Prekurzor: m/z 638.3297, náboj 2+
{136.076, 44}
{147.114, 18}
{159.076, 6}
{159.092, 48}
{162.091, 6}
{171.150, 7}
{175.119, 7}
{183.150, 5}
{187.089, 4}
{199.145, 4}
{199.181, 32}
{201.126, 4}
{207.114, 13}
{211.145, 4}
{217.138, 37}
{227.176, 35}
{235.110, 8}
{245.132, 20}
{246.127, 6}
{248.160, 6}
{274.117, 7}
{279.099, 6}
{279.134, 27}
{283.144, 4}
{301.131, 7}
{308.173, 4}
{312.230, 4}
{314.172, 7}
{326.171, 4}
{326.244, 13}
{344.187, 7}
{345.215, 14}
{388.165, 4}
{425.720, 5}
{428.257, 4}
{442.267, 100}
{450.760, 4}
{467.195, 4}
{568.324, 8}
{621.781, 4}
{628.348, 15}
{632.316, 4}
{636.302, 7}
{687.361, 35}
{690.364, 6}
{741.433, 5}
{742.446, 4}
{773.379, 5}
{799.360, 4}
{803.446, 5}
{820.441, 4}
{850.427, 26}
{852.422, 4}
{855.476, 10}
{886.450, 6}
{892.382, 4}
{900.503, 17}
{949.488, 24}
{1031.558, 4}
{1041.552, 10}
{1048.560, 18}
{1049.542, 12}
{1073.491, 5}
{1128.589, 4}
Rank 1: FSWNLWPPTK (99%)
Calculated mass: 1274.6448 Da
Backbone bonds with an ion: 9 of 9
Observed mass: 1274.645 Da
Order taken from the database: none
Peak assignments:
{136.076, 44} <n/a>
{147.114, 18} <y1>
{159.076, 6} <n/a>
{159.092, 48} <W immonium>
{162.091, 6} <n/a>
{171.150, 7} <n/a>
{175.119, 7} <n/a>
{183.150, 5} <n/a>
{187.089, 4} <n/a>
{199.145, 4} <n/a>
{199.181, 32} <n/a>
{201.126, 4} <n/a>
{207.114, 13} <a2>
{211.145, 4} <n/a>
{217.138, 37} <n/a>
{227.176, 35} <n/a>
{235.110, 8} <b2>
{245.132, 20} <n/a>
{246.127, 6} <n/a>
{248.160, 6} <y2>
{274.117, 7} <n/a>
{279.099, 6} <n/a>
{279.134, 27} <n/a>
{283.144, 4} <n/a>
{301.131, 7} <n/a>
{308.173, 4} <n/a>
{312.230, 4} <n/a>
{314.172, 7} <n/a>
{326.171, 4} <n/a>
{326.244, 13} <n/a>
{344.187, 7} <n/a>
{345.215, 14} <y3>
{388.165, 4} <internal-SWN>
{425.720, 5} <n/a>
{428.257, 4} <n/a>
{442.267, 100} <y4>
{450.760, 4} <n/a>
{467.195, 4} <n/a>
{568.324, 8} <n/a>
{621.781, 4} <n/a>
{628.348, 15} <y5>
{632.316, 4} <n/a>
{636.302, 7} <n/a>
{687.361, 35} <n/a>
{690.364, 6} <n/a>
{741.433, 5} <y6>
{742.446, 4} <n/a>
{773.379, 5} <n/a>
{799.360, 4} <n/a>
{803.446, 5} <n/a>
{820.441, 4} <n/a>
{850.427, 26} <n/a>
{852.422, 4} <n/a>
{855.476, 10} <y7>
{886.450, 6} <n/a>
{892.382, 4} <n/a>
{900.503, 17} <n/a>
{949.488, 24} <n/a>
{1031.558, 4} <n/a>
{1041.552, 10} <y8>
{1048.560, 18} <n/a>
{1049.542, 12} <n/a>
{1073.491, 5} <n/a>
{1128.589, 4} <y9>

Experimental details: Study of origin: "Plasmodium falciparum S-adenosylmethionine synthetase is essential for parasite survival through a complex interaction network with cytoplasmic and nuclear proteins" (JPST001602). Sample details: organism: Plasmodium falciparum; strain: NF54; extract: streptavidin pull-down of biotinylated proteins; method: nanoLC-MS/MS Orbitrap Exploris 480 DDA positive mode. The digest was prepared with trypsin. The fragmentation method was HCD.